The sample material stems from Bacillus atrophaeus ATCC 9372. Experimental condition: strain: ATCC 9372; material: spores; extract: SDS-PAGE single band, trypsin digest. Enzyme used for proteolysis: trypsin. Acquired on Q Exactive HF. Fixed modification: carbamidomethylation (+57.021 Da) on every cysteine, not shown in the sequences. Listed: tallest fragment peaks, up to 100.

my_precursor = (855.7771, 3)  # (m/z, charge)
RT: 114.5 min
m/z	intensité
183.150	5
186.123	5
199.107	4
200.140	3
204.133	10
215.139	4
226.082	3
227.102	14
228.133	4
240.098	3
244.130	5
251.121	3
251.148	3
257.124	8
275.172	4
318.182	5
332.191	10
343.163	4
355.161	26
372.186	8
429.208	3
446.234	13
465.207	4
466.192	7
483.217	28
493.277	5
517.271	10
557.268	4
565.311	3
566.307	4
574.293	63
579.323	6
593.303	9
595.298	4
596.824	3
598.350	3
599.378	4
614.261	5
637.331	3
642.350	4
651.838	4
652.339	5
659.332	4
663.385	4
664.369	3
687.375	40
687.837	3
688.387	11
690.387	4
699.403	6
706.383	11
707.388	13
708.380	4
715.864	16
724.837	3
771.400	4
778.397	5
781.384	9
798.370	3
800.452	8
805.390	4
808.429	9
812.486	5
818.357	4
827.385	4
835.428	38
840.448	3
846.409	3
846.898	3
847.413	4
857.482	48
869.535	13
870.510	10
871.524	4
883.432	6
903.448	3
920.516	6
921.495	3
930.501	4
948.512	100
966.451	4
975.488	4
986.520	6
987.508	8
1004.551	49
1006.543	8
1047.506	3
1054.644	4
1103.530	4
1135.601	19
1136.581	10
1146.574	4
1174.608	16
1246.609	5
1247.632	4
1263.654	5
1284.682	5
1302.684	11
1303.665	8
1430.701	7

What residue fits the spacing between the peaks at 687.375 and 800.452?
The gap is 113.077, which matches leucine or isoleucine (L/I), residue mass 113.084.

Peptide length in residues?
Length: 25 residues.

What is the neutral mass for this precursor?
It is 2564.309 Da, since (m/z − 1.00728) × 3 gives that value.

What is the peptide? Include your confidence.
AVDGLHLEIPEQQMFGLLGANGAGK
Confidence in the match: 0.99
Next best: nothing close

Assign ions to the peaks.
186.123 = y(2)-H2O, 199.107 = internal PE-CO, 204.133 = y(2), 227.102 = internal PE, 251.148 = internal LH, 257.124 = internal QQ, 275.172 = y(3), 318.182 = internal FGL, 332.191 = y(4), 343.163 = b(4), 355.161 = internal PEQ, 429.208 = y(5)-NH3, 446.234 = y(5), 483.217 = internal PEQQ, 493.277 = internal LHLE, 517.271 = y(6), 557.268 = y(7)-NH3, 565.311 = a(6), 574.293 = y(7), 593.303 = b(6), 614.261 = internal PEQQM, 651.838 = b(12)^2+, 652.339 = b(12)^2+ isotope, 687.375 = y(8), 687.837 = y(14)-NH3^2+, 706.383 = b(7), 715.864 = b(13)^2+, 781.384 = b(14)^2+, 800.452 = y(9), 835.428 = b(8), 840.448 = y(10)-NH3, 846.409 = b(15)-NH3^2+, 857.482 = y(10), 883.432 = b(16)^2+, 920.516 = a(9), 930.501 = b(9)-H2O, 948.512 = b(9), 1004.551 = y(11), 1135.601 = y(12), 1174.608 = b(11), 1246.609 = y(13)-NH3, 1247.632 = y(24)^2+, 1263.654 = y(13), 1302.684 = b(12)